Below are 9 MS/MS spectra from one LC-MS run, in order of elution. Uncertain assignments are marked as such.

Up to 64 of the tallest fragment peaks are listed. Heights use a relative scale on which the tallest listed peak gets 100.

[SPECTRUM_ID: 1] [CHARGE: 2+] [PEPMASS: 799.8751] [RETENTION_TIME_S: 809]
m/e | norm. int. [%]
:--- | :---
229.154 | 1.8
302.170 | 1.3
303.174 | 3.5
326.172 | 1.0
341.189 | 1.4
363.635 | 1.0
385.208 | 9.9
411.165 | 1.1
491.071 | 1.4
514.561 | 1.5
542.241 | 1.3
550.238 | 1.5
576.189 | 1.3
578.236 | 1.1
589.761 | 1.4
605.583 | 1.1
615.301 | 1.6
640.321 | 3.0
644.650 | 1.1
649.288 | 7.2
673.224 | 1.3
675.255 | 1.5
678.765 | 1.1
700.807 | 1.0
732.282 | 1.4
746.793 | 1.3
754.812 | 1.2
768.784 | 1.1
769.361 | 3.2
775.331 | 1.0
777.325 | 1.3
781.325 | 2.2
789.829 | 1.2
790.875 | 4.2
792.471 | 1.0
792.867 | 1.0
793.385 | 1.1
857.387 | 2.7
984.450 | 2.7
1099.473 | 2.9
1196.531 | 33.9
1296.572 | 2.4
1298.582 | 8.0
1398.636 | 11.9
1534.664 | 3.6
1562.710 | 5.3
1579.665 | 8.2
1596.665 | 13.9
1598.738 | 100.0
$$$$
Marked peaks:
302.17	b3
303.17	y2
385.21	b4-H2O
550.24	y9 2+
589.76	y10-H2O 2+
615.30	b6
640.32	y5
649.29	y11 2+
769.36	y6
790.88	precursor-H2O 2+
984.45	y8
1099.47	y9
1196.53	y10
1296.57	b12
1398.64	y12
1598.74	precursor
Proposed peptide: SITTPDQSEAEHQR
Certainty: 99%
Calculated monoisotopic mass: 1597.7332 Da
Source protein: Serine--tRNA ligase (serS, B8GX53)
Taxon: Caulobacter vibrioides
Termini: one end was not made by the enzyme

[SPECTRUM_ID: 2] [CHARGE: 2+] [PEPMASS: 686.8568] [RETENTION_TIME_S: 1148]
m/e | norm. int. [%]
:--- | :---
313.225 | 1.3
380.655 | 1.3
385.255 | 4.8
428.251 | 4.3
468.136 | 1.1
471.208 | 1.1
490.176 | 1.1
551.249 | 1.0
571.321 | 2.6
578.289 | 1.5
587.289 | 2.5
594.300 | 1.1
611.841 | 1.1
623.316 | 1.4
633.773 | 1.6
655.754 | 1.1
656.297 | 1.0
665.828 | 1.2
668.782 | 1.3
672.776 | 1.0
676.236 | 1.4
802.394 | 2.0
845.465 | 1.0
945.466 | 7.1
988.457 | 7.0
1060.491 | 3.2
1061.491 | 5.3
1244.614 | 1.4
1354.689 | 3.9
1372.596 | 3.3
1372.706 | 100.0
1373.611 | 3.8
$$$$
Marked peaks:
313.23	b3
385.26	y3
428.25	b4
571.32	y5
578.29	y11-H2O 2+
587.29	y11 2+
802.39	b8
945.47	y9
988.46	b10
1060.49	y10
1244.61	y12
1372.71	precursor
Proposed peptide: KALN(deam)GTTDADPIR
Certainty: 99%
Calculated monoisotopic mass: 1371.6994 Da
Source protein: Phosphate regulon transcriptional regulatory protein PhoB (phoB, A0A0H3C4Z4)
Taxon: Caulobacter vibrioides

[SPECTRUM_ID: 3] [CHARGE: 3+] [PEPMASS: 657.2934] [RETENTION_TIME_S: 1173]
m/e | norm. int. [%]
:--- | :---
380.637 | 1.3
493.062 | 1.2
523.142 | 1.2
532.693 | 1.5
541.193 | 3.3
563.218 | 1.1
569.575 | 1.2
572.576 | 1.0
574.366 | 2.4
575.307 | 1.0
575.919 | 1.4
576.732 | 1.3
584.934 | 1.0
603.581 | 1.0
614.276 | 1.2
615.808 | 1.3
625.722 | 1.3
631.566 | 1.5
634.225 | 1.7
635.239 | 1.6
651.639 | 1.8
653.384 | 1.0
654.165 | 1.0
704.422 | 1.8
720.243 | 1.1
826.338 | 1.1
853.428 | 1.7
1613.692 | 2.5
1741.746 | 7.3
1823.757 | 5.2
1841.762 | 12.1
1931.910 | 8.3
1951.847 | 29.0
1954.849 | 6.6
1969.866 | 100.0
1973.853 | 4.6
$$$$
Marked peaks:
574.37	y5
614.28	y17 3+
1741.75	y16
1823.76	b17
1969.87	precursor
Proposed peptide: EVMGATNPENADEGTIRK plus a potassium ion in place of a proton (+37.956 Da), site not determined
Certainty: 40%

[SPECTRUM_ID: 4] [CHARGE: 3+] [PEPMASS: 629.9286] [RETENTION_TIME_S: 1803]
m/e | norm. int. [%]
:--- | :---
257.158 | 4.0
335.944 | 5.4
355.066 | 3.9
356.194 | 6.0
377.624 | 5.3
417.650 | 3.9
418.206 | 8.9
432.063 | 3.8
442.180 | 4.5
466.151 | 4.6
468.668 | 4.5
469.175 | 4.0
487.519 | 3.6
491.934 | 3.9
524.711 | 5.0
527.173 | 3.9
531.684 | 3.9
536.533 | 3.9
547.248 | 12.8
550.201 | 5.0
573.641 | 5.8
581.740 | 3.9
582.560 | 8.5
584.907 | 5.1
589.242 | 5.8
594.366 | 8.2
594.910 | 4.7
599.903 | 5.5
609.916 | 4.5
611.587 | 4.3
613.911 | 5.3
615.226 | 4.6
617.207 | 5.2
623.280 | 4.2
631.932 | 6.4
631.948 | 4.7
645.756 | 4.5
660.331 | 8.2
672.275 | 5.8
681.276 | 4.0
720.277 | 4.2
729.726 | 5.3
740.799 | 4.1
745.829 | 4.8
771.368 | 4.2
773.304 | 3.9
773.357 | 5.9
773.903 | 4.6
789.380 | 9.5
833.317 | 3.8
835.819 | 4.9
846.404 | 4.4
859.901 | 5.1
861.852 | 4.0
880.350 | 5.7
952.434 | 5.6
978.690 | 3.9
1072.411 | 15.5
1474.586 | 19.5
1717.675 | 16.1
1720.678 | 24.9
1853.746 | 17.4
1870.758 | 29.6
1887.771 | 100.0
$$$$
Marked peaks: none made
Proposed peptide: no reliable match

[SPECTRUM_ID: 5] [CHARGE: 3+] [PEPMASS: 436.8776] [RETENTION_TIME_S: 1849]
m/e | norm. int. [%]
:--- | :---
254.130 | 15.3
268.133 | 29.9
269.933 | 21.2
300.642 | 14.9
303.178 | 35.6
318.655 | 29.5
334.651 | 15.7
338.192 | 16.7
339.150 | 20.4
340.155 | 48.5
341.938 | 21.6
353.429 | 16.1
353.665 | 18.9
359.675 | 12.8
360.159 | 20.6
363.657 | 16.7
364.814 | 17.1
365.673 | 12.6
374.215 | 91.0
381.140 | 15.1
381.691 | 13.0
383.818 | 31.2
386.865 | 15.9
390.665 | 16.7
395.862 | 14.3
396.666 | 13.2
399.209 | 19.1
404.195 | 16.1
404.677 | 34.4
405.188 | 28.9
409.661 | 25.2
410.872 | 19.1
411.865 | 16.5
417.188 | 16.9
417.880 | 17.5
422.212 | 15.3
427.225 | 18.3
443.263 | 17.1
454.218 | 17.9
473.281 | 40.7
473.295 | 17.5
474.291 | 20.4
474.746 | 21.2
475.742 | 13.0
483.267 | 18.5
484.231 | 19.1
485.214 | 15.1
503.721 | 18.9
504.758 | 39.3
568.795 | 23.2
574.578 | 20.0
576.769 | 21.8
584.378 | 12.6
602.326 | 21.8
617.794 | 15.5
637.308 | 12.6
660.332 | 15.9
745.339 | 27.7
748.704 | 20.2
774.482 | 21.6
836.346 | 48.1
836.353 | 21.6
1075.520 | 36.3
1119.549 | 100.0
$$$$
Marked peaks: none made
Proposed peptide: no peptide assigned

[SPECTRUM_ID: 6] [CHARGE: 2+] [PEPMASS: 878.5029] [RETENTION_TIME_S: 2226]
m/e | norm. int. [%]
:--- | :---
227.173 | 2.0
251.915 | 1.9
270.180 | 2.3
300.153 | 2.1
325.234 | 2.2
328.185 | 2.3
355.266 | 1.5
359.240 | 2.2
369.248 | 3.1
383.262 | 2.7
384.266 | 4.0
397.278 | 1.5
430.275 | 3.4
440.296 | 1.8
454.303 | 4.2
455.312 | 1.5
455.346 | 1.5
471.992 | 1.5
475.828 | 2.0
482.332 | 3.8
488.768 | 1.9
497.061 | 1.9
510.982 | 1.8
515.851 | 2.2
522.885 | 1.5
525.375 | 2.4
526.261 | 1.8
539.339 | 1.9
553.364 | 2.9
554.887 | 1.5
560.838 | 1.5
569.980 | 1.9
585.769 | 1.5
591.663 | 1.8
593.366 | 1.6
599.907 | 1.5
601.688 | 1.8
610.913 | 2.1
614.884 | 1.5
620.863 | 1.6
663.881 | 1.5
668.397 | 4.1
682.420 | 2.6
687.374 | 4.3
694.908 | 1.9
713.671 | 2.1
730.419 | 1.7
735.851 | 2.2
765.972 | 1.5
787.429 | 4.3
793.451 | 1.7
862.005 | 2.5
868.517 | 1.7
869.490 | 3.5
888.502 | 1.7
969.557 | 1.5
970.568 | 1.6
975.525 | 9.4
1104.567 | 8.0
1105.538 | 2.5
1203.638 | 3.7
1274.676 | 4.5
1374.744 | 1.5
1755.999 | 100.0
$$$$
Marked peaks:
270.18	b3
300.15	internal-AVE
359.24	y3
369.25	internal-GVLV
383.26	b4
430.28	y4
482.33	b5
525.38	a6
553.36	b6
687.37	y13 2+
730.42	y6
787.43	y7
793.45	y15 2+
868.52	b9
869.49	precursor-H2O 2+
888.50	y8
969.56	b10
970.57	b10 M+1
975.53	y9
1104.57	y10
1203.64	y11
1274.68	y12
1756.00	precursor
Proposed peptide: IGVLVAVESTGDK(cam)AALR
Certainty: 70%

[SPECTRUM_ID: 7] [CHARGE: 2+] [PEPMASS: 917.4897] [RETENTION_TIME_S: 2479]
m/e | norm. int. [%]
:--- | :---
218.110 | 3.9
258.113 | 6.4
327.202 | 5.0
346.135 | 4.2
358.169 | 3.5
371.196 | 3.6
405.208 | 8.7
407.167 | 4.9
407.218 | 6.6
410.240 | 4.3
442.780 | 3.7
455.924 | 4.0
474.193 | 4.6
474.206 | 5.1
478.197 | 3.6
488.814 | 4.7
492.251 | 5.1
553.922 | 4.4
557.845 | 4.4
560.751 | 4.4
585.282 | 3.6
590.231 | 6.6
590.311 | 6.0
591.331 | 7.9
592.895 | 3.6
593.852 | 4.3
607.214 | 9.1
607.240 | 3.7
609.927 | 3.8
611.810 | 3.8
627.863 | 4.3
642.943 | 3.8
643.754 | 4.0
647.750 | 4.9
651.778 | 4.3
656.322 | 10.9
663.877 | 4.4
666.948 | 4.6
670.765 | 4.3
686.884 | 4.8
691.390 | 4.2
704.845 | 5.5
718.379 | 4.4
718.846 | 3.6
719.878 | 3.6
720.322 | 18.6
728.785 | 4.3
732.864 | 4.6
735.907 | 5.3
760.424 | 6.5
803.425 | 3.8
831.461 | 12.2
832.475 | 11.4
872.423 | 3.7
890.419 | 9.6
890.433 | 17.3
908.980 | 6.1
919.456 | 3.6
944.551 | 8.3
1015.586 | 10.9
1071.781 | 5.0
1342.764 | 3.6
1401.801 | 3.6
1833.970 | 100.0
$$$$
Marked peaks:
346.14	b3-H2O
405.21	y3
474.19	b5-H2O
607.24	b6
691.39	y13-H2O 2+
720.32	b7
735.91	y14 2+
760.42	y6
831.46	y7
872.42	b9-H2O
890.42	b9
908.98	precursor-NH3 2+
944.55	y8
1015.59	y9
1342.76	y12
1833.97	precursor
Proposed peptide: EAYAGDIVALAGLK(cam)ETR
Certainty: 70%

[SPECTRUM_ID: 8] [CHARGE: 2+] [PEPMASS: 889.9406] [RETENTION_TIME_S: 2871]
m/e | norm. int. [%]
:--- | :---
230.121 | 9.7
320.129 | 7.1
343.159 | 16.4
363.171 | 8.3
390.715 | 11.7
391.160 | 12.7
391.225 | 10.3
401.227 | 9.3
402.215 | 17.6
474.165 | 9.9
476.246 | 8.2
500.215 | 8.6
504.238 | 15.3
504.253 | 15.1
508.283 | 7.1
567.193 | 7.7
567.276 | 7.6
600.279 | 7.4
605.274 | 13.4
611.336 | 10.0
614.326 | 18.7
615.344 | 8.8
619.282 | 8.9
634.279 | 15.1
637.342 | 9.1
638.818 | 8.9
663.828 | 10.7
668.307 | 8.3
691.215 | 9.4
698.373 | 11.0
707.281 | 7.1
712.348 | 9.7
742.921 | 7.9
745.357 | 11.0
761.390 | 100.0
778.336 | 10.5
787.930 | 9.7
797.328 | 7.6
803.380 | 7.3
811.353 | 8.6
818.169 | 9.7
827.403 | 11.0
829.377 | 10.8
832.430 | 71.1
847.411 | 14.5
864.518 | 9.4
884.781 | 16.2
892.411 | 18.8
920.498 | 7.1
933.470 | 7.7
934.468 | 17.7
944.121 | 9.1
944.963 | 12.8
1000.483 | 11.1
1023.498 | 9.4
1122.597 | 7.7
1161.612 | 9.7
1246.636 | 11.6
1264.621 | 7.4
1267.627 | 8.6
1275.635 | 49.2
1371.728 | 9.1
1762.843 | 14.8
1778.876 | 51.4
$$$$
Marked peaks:
343.16	internal-N(deam)NL
476.25	a5
504.24	b5
614.33	y5
619.28	b6
761.39	y6
829.38	b8-NH3
832.43	y7
933.47	y8
1000.48	b10-H2O
1264.62	b12
1275.64	y11
1778.88	precursor
Proposed peptide: GAIDFN(deam)NLTAFVNEPR
Certainty: 45%
Other contenders: GAIDFNN(deam)LTAFVNEPR (30%)

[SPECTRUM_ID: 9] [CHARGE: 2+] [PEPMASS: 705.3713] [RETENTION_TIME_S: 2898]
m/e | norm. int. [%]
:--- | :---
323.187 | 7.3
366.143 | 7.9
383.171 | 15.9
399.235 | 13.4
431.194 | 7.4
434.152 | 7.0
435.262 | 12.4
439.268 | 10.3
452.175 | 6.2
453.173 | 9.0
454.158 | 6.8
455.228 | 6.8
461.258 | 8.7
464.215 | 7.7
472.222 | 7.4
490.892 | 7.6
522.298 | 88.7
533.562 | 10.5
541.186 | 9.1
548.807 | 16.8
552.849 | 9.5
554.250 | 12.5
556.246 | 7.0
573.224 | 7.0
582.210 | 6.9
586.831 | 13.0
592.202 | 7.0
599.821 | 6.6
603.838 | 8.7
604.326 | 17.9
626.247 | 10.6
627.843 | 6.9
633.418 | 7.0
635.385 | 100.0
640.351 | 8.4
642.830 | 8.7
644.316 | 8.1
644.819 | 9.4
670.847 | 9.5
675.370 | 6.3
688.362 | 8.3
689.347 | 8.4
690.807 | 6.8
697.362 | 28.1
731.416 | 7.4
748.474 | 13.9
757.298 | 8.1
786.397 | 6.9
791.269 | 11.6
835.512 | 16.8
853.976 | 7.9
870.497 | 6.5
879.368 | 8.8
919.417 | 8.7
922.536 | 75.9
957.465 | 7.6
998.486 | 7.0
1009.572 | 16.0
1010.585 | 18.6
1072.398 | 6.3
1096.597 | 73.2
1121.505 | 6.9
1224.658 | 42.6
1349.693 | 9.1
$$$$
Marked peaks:
383.17	b4-H2O
522.30	y4
548.81	y10 2+
603.84	y11-H2O 2+
604.33	y11-NH3 2+
635.39	y5
748.47	y6
835.51	y7
922.54	y8
957.47	b10-H2O
1009.57	y9
1010.59	y9 M+1
1096.60	y10
1224.66	y11
Proposed peptide: ANQSSSSILSLFR
Certainty: 99%
Calculated monoisotopic mass: 1408.7310 Da
Termini: one end was not made by the enzyme

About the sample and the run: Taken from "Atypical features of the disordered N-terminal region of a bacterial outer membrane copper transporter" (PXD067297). The sample analysed here came from Caulobacter vibrioides NA1000. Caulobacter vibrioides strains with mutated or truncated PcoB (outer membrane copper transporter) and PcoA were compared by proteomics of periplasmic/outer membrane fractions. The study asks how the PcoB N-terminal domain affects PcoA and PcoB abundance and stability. Experimental condition: strain: NA1000; medium: PYE. The digesting enzyme was trypsin. Source instrument: timsTOF Pro.